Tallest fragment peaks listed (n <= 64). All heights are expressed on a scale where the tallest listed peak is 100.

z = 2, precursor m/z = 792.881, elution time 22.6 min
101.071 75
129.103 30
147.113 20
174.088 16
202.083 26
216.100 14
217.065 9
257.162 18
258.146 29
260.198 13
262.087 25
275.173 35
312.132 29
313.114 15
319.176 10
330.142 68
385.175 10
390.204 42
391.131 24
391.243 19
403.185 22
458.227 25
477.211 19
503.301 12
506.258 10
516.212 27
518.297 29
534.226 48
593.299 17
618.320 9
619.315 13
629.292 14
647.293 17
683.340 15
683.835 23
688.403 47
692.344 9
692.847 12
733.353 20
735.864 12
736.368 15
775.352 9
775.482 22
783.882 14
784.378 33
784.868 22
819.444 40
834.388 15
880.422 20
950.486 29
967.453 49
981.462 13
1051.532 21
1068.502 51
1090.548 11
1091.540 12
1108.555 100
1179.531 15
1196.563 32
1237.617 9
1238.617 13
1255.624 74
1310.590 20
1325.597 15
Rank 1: NSQFGTMMGLKDQK (0.99)
Chemical formula: C66H109N19O22S2
Theoretical neutral mass: 1583.7436 Da
Explained intensity: 63%
Backbone bonds with an ion: 12 of 13
Protein: Uncharacterized protein (DVU_1251, Q72CN2)
Location: 59-72
Precursor neutral mass: 1583.747 Da
Order taken from the database: G9-L10
Assignments:
147.113 → y1
275.173 → y2
390.204 → y3
518.297 → y4
688.403 → y6
819.444 → y7
950.486 → y8
1051.532 → y9
1108.555 → y10
1255.624 → y11
692.344 → y12++
735.864 → y13++
202.083 → b2
330.142 → b3
477.211 → b4
1310.590 → b12
129.103 → y1-H2O
257.162 → y2-H2O
258.146 → y2-NH3
1090.548 → y10-H2O
1237.617 → y11-H2O
619.315 → y11-H2O++
683.340 → y12-H2O++
683.835 → y12-NH3++
312.132 → b3-H2O
313.114 → b3-NH3
647.293 → b12-NH3++
174.088 → a2
783.882 → precursor-H2O++
784.378 → precursor-NH3++
216.100 → int(SQ)
101.071 → Imm-Q
692.847 → y12++ iso1
736.368 → y13++ iso1
1238.617 → y11-H2O iso1
Looks chimeric with: M[+15.9949]NEQTSFDDIASGR, charge 2, m/z 793.84; its peaks: b2 262.087, y3 319.176, b3 391.131, y6 618.320, y7 733.353, y8 880.422, y9 967.453, y10 1068.502, y11 1196.563, y12 1325.597

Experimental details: Organisms in this study: Nitratidesulfovibrio vulgaris str. Hildenborough and Methanococcus maripaludis S2. The sample: material: whole cells; medium: CCMA medium, anaerobic, 37 °C; time: stationary phase. Digestion: trypsin. Instrument: Orbitrap Exploris 480 (fragmentation by HCD).